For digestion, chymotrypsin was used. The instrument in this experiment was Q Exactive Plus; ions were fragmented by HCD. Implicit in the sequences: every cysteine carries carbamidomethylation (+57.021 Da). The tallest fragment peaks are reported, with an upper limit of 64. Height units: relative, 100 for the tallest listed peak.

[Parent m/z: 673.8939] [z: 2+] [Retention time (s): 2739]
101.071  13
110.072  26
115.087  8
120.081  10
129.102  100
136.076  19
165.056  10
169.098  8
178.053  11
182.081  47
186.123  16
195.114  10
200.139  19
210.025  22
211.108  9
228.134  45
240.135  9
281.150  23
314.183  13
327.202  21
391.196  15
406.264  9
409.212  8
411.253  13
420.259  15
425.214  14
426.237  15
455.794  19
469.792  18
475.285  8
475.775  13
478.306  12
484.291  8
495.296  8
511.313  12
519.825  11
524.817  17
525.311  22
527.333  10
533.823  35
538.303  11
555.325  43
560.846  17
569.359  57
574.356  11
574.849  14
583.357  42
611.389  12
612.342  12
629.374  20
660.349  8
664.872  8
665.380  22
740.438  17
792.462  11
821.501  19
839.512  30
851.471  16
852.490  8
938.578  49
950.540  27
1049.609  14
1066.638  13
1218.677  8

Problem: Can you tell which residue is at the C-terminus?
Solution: Tyrosine, i.e. Y.

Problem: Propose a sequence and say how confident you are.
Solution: {"KGQQIGKVVQVY": "near certain, 99%"}

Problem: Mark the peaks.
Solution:
101.07,imm Q
136.08,imm Y
169.10,b2-NH3
182.08,y1
186.12,b2
200.14,internal VQ-CO
228.13,internal VQ
281.15,y2
314.18,b3
327.20,internal VVQ
391.20,y3-H2O
409.21,y3
411.25,b8-H2O 2+
420.26,b8 2+
425.21,b4-NH3
469.79,b9 2+
524.82,b10-H2O 2+
525.31,b10-NH3 2+
527.33,a5
533.82,b10 2+
538.30,b5-NH3
555.33,b5
574.36,b11-H2O 2+
574.85,b11-NH3 2+
583.36,b11 2+
612.34,b6
665.38,p-NH3 2+
740.44,b7
792.46,y7
821.50,b8-H2O
839.51,b8
938.58,b9
1049.61,b10-NH3
1066.64,b10
1218.68,y11

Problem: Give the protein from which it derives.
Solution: Ribosomal protein uL24-like (RPL26L1, Q9UNX3), residues 63 to 74; the same sequence is also encoded elsewhere (other genes: 1).

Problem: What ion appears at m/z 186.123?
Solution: Peak at m/z 186.123, assigned b2: the first 2 residues (KG), charge 1+.

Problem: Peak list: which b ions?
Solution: b2, b3, b5, b6, b7, b8, b9, b10 and b11.

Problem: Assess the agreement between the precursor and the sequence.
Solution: Compared with the calculated m/z (673.8932), the error amounts to +1.1 ppm.